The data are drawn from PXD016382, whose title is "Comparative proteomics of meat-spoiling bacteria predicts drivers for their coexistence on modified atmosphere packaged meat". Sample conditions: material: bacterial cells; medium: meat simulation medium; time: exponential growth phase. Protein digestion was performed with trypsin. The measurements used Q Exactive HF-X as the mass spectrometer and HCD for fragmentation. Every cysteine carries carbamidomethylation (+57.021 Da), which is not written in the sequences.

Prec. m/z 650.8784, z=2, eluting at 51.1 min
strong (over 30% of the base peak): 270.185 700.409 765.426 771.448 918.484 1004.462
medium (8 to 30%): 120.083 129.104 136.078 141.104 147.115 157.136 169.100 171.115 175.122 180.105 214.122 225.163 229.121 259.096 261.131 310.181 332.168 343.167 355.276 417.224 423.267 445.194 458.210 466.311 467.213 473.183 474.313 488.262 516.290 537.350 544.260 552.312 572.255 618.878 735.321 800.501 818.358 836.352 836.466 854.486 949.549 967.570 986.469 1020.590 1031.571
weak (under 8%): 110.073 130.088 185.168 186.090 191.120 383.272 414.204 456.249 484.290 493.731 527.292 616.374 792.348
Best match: IGVLM(ox)APESIVR
Confidence in the match: 0.99
Monoisotopic mass: 1299.7221 Da
Share of listed intensity explained: 45%
Backbone bonds with an ion: 7 of 11
Order not fixed by the main ion series: I1-G2, P7-E8, S9-V11
Fragment ions: b2 = 171.115 | y1 = 175.122 | b3 = 270.185 | int. LM(ox)A = 332.168 | a4 = 355.276 | b4 = 383.272 | int. GVLM(ox) = 417.224 | b5-64 = 466.311 | y4 = 474.313 | y9-64(2+) = 484.290 | y9(2+) = 516.290 | b6-64 = 537.350 | precursor-64(2+) = 618.878 | y6 = 700.409 | y7 = 771.448 | y8-64 = 854.486 | y8 = 918.484 | y9-64 = 967.570 | y9 = 1031.571